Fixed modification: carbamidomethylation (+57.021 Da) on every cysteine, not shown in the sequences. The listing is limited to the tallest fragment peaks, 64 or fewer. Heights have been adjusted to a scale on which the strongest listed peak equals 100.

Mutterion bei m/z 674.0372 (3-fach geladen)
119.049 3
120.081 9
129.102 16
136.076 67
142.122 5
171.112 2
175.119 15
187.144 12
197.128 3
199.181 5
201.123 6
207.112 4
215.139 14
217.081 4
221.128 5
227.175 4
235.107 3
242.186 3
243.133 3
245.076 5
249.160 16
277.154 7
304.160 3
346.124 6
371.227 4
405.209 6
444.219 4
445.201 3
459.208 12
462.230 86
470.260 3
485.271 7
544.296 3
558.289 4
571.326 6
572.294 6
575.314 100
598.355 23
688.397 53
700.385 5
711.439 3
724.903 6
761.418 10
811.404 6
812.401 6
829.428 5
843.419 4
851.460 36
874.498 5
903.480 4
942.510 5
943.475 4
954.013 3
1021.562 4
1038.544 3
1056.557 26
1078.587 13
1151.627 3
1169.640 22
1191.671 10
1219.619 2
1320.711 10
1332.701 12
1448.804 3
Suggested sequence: ITDEIKELGGLYILGTER
Chance of being right: 0.55
Close rivals: LTDEIKELGGLYIIGTER 0.45
Neutral mass: 2019.090 Da
Annotated peaks, taking the likeliest candidate:
ion	m/z
imm Y	136.076
int LG	171.112
y(1)	175.119
a(2)	187.144
b(2)-18	197.128
int IL-28	199.181
b(2)	215.139
int TD	217.081
int IL	227.175
int IK	242.186
int EI	243.133
int DE	245.076
int LY-28	249.160
int LY	277.154
y(2)	304.160
int TDE	346.124
int EIK	371.227
y(3)	405.209
y(4)-18	444.219
y(4)-17	445.201
b(4)	459.208
y(4)	462.230
a(5)	544.296
y(5)-17	558.289
b(5)	572.294
y(5)	575.314
y(6)	688.397
b(6)	700.385
y(13)^2	724.903
b(7)-17	812.401
b(7)	829.428
y(7)	851.460
y(16)^2	903.480
b(8)	942.510
y(17)^2	954.013
y(9)	1021.562
b(10)-18	1038.544
b(10)	1056.557
y(10)	1078.587
b(11)-18	1151.627
b(11)	1169.640
y(11)	1191.671
y(12)	1320.711
b(12)	1332.701
y(13)	1448.804

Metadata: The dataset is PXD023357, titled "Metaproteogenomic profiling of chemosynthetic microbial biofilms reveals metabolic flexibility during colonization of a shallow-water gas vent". Experimental condition: organism: microbial mat metagenome (Epsilon- and Gammaproteobacteria); material: filamentous microbial biofilm; setting: shallow-water marine gas vent, about 3 m depth; extract: total protein, Laemmli buffer and urea, in-gel trypsin digest; method: label-free nanoLC-MS/MS, C18, Q Exactive HF, data-dependent acquisition. Proteolytic enzyme: trypsin.